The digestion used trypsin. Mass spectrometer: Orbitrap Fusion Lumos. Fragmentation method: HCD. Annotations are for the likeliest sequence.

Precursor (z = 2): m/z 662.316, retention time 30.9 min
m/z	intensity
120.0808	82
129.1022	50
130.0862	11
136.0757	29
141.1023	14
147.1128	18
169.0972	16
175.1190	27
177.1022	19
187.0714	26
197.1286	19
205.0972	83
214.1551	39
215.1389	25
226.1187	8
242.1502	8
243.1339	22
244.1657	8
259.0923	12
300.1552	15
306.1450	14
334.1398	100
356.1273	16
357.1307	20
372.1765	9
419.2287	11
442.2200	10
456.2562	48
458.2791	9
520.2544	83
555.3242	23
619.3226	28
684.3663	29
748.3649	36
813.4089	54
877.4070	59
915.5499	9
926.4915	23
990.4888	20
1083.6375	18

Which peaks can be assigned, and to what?
120.08: Imm-F
175.12: y1
177.10: a2
187.07: GE internal
197.13: VP internal
205.10: b2
215.14: EI-28 internal
243.13: EI internal
259.09: EE internal
300.16: GEI internal
306.15: a3
334.14: b3
372.18: EIE internal
456.26: y4-64
520.25: y4
555.32: y5-64
619.32: y5
684.37: y6-64
748.36: y6
813.41: y7-64
877.41: y7
926.49: y8-64
990.49: y8

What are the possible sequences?
FGEIEEVPM(+15.99)TR (secure)

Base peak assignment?
The ion b3 accounts for m/z 334.1398: the first 3 residues (FGE), charge 1+.